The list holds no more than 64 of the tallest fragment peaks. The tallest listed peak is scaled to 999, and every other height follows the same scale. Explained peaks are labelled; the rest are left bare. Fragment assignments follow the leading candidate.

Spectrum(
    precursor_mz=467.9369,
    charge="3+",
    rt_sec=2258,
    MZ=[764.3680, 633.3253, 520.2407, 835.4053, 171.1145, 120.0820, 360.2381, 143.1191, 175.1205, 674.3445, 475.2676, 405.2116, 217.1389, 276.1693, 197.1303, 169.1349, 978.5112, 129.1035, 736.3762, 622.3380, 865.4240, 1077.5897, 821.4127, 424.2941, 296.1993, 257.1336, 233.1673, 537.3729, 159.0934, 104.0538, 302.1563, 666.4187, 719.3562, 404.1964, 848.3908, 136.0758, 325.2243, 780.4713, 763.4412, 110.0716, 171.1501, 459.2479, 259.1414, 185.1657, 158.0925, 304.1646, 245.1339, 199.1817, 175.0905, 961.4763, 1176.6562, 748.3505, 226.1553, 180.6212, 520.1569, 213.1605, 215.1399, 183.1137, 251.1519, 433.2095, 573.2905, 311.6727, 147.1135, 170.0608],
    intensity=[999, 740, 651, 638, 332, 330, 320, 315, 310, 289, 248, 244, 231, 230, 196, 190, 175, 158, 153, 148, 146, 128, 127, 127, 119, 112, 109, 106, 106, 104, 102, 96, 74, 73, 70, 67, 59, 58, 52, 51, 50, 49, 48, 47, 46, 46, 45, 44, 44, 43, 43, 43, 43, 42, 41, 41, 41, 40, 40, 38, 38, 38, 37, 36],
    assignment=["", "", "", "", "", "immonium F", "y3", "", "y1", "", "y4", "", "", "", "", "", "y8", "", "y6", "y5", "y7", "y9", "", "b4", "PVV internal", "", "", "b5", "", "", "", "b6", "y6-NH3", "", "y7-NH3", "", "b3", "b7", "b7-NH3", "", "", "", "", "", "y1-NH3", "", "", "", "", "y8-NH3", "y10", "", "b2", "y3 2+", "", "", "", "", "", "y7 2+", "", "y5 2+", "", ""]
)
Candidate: KPVVLENFN[Deamidated]GKR
Estimated confidence: 99%
Molecular formula: C63H104N18O18 | Monoisotopic mass: 1400.7776 Da | Matched intensity: 31% | Backbone bonds with an ion: 9 of 11 | Neutral mass: 1400.789 Da | Stretches of unproven order: K1-P2, G10-K11

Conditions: Enzymatic digestion was performed using trypsin. Fragmentation was carried out by HCD, with Orbitrap Fusion Lumos as the instrument.